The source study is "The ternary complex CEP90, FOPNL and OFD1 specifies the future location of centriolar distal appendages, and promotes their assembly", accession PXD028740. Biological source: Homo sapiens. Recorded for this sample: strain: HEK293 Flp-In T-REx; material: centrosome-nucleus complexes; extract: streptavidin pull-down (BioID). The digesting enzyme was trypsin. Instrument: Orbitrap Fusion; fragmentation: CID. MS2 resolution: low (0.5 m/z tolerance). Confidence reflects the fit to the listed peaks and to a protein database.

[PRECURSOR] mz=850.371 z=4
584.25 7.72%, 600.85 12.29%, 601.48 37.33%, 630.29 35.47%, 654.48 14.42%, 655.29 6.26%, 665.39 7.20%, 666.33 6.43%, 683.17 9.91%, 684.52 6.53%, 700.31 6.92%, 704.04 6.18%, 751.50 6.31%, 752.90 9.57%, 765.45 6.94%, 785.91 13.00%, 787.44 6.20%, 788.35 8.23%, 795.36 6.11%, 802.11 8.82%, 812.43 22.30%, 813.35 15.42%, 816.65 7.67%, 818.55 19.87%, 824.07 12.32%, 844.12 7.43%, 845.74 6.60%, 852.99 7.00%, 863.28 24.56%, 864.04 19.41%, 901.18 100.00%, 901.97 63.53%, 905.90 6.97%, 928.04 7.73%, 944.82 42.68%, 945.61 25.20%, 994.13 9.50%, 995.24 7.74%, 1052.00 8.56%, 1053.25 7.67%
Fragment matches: 901.18 = y16²⁺ | 944.82 = y17²⁺ | 630.29 = y17³⁺ | 863.28 = y24³⁺ | 812.43 = b7 | 824.07 = y14²⁺ | 683.17 = b6 | 994.13 = y18²⁺ | 584.25 = b5 | 665.39 = b6-H2O | 795.36 = b7-NH3
Peptide candidates:
- ENPDQVEPEDGSDVSPGPNSEDSIEEVKEDR: highly likely, 90%
Chemical formula: C137H212N38O63
Monoisotopic mass: 3397.4553 Da
Bonds covered: 7 of 30
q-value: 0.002
From protein: Isoform 3 of Ligand-dependent corepressor (LCOR, Q96JN0-3)